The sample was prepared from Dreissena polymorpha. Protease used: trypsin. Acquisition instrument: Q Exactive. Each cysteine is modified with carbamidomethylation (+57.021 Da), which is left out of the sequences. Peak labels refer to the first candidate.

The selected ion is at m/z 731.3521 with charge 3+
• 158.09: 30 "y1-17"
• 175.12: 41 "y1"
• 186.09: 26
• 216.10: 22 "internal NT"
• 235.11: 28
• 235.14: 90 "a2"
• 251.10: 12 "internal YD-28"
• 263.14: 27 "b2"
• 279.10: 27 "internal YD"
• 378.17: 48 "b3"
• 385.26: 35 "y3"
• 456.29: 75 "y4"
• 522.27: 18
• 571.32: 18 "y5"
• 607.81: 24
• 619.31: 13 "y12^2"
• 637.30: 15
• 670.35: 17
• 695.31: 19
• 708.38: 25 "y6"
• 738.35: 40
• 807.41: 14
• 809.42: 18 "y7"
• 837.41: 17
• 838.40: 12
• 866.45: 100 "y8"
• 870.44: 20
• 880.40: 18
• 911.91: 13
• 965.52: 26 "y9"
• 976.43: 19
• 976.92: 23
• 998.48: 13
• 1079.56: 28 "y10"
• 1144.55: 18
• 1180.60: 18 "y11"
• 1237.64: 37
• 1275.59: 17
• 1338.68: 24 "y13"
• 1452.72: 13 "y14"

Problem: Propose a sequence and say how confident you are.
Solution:
1) VYDFNTNTGTNVGTHDAPIR (0.99)